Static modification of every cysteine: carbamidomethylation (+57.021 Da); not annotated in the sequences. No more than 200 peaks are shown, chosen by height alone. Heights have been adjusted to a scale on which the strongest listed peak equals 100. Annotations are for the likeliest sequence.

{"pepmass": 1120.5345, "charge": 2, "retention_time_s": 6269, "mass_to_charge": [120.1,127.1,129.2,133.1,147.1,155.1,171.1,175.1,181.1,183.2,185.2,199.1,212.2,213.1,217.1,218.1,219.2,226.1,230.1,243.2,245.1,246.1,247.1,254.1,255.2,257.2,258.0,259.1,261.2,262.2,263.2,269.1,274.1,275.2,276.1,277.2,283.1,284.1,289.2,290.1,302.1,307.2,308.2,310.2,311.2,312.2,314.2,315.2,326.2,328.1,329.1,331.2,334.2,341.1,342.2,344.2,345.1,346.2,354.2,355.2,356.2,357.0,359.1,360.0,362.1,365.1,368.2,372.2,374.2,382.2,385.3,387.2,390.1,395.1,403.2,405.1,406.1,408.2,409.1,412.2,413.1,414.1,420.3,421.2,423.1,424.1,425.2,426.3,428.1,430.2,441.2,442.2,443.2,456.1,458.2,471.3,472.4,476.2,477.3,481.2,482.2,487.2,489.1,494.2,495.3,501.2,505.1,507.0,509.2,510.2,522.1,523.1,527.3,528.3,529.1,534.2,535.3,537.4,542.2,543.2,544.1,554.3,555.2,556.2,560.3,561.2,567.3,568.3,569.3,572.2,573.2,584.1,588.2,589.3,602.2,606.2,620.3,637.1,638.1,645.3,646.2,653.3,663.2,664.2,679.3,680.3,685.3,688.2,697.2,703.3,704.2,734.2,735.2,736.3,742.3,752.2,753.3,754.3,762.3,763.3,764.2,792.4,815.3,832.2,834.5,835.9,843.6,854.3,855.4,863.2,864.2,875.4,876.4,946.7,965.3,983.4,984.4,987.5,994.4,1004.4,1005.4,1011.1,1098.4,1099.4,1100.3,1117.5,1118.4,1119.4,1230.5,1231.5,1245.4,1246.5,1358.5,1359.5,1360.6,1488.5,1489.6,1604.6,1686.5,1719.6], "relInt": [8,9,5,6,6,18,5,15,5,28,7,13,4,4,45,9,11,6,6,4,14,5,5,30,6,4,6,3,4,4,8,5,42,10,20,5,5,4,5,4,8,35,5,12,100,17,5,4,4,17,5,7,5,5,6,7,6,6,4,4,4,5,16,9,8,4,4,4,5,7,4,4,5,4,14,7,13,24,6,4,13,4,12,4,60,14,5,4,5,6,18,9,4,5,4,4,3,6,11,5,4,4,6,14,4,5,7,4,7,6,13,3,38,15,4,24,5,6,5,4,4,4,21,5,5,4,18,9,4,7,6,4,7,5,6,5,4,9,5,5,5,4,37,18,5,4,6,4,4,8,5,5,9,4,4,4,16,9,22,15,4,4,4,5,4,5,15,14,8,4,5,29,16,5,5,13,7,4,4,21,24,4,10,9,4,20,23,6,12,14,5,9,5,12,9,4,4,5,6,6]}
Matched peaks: 147.1 y1 +K, 307.2 y2 +C, 420.3 y3 +L, 567.3 y4 +F, 854.3 y7 +TGE, 983.4 y8 +E, 1098.4 y9 +D, 843.6 y14++, 183.2 b2 +[Delta:H(2)C(2)]-VG, 254.1 b3 +A, 311.2 b4 +G, 408.2 b5 +P, 555.2 b6 +F, 289.2 y2-H2O, 403.2 y3-NH3, 679.3 y5-NH3, 390.1 b5-H2O, 537.4 b6-H2O, 155.1 a2, 226.1 a3, 527.3 a6, 753.3 y6 or b8, 120.1 Imm-F, 409.1 b5 13C, 421.2 y3 13C, 556.2 b6 13C, 568.3 y4 13C, 855.4 y7 13C, 984.4 y8 13C, 1099.4 y9 13C
Proposed peptide: [Delta:H(2)C(2)]-VGAGPFPTELFDETGEFLCK
Conf.: probable
PTMs: an acetaldehyde adduct on the N-terminus; Calculated monoisotopic mass: 2239.0507 Da; Mass error: +1.7 ppm; Share of listed intensity explained: 26%; Cleavages seen: 12 of 19; Precursor neutral mass: 2239.054 Da; Order not shown by the fragments: V1-G2, P7-F11, T14-E16

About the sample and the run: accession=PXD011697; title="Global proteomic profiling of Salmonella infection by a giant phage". The sample material stems from Salmonella phage SPN3US. Conditions of this sample: material: cells; medium: M9CA medium with glucose. The protease here was trypsin. Source instrument: Orbitrap Fusion Lumos. Fragment tolerance: 0.5 m/z.